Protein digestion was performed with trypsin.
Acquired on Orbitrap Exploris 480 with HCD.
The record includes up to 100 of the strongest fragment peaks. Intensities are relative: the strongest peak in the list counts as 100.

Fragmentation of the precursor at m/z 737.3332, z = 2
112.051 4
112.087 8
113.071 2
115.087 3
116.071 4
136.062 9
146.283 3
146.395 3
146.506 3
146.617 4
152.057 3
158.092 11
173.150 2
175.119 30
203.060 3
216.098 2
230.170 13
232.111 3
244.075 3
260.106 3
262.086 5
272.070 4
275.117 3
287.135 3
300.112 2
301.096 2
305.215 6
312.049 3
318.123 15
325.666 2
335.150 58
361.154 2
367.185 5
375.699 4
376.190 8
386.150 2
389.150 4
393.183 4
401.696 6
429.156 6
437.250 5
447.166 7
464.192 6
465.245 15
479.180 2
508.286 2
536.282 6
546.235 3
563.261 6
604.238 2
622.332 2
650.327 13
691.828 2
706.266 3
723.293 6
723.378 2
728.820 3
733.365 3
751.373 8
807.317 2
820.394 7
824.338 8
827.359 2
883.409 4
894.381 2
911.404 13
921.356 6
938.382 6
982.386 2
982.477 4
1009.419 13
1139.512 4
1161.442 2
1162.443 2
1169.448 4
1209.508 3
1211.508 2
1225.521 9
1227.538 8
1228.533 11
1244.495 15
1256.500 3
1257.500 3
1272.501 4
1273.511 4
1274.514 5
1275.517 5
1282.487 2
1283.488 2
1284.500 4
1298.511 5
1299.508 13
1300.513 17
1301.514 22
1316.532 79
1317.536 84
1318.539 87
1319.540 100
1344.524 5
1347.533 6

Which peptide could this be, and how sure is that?
[+304.2071]-C[+57.0215]ANTC[+57.0215]VEC[+57.0215]R
Chance of being right: 99%
Other candidates: -

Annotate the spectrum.
immonium R-NH3: 112.087
y(1)-NH3: 158.092
y(1): 175.119
internal ANT: 287.135
intact tag: 305.215
y(2)-NH3: 318.123
y(2): 335.150
internal TC[+57.0215]V: 361.154
internal C[+57.0215]VE: 389.150
a(1): 437.250
y(3)-NH3: 447.166
y(3): 464.192
b(1): 465.245
a(2): 508.286
b(2): 536.282
y(4)-NH3: 546.235
y(4): 563.261
a(3): 622.332
b(3): 650.327
y(5)-NH3: 706.266
y(5): 723.293
a(4): 723.378
prec-NH3 2+: 728.820
b(4)-H2O: 733.365
b(4): 751.373
y(6)-NH3: 807.317
y(6): 824.338
a(5): 883.409
b(5)-NH3: 894.381
b(5): 911.404
y(7)-NH3: 921.356
y(7): 938.382
y(8): 1009.419
b(7): 1139.512

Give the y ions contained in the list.
y1, y2, y3, y4, y5, y6, y7 and y8.

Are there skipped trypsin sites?
No site was missed.

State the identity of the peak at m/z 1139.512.
You are looking at b(7) at m/z 1139.512, which corresponds to the first 7 residues (CANTCVE), charge 1+.

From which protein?
Four and a half LIM domains protein 1 (FHL1, Q13642), residues 36 to 44.